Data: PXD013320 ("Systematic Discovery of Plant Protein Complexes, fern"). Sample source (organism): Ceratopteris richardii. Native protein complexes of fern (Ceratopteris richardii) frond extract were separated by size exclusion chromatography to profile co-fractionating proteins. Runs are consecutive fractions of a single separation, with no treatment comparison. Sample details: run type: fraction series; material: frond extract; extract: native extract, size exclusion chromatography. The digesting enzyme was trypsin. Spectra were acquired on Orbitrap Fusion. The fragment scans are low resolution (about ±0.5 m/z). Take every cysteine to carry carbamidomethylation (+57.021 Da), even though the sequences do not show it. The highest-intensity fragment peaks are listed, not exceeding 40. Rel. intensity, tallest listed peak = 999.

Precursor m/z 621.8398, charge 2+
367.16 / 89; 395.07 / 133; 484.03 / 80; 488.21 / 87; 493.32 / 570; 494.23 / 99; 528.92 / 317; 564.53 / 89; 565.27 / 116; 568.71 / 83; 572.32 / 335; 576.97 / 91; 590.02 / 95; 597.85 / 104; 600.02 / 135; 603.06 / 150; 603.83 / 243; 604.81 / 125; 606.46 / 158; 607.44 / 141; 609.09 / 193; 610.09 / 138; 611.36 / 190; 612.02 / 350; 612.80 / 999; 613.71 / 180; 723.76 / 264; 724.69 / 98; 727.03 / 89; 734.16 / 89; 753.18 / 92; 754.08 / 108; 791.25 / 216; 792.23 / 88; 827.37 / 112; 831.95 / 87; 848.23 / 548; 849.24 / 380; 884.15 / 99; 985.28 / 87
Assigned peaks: y5+ 734.16; y6+ +G 791.25; y7+ +G 848.23; y8+ +H 985.28; y8++ 493.32; y9++ +A 528.92; y10++ +S 572.32; b4+ 395.07; precursor-H2O++ 612.80; y6+ iso1 792.23; y7+ iso1 849.24
Best candidate: VSAHGGWFLLR
Posterior probability: 99%
Mass error: -1.5 ppm
Cleavages seen: 6 of 10
Protein: phosphoglucomutase (alpha-D-glucose-1,6-bisphosphate-dependent) (KP509_39G013100, A0A8T2PY76)
Protein positions: 556-566
Taxon: Ceratopteris richardii